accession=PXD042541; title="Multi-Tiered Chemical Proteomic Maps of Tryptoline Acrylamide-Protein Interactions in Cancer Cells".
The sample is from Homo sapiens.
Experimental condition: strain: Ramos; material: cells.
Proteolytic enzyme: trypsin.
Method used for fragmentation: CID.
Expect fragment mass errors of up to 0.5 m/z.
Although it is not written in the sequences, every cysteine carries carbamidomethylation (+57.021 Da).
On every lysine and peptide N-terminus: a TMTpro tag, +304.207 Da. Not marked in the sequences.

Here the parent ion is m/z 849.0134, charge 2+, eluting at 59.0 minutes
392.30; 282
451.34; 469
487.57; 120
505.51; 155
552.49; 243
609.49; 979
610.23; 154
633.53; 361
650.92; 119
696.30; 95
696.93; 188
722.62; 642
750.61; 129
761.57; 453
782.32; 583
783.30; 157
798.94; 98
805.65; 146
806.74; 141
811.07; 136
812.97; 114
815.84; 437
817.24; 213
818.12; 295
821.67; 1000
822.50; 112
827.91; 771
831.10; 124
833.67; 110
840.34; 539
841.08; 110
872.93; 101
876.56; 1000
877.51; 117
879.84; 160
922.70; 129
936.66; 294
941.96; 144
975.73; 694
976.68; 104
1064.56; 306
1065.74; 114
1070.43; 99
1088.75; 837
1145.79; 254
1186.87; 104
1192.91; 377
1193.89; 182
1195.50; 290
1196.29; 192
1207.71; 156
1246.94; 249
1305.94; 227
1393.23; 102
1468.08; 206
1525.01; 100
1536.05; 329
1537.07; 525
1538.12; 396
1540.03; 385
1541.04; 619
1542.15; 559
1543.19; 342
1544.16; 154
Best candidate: SIQQDVLGTK [very high, 99%]
Chemical formula: C62[13C]14H131N15[15N]4O23
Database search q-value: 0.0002
Taxon: Homo sapiens
Observed mass: 1696.012 Da
Order not shown by the fragments: none
Fragment ions: y1 451.34 | y2 552.49 | y3 609.49 | y4 722.62 | y5 821.67 | y6 936.66 | y7 1064.56 | y8 1192.91 | y9 1305.94 | b1 392.30 | b2 505.51 | b3 633.53 | b4 761.57 | b5 876.56 | b6 975.73 | b7 1088.75 | b8 1145.79 | b9 1246.94 | b2-H2O 487.57 | prec-H2O++ 840.34 | y5 isotope 822.50 | b5 isotope 877.51 | b6 isotope 976.68 | y7 isotope 1065.74 | y8 isotope 1193.89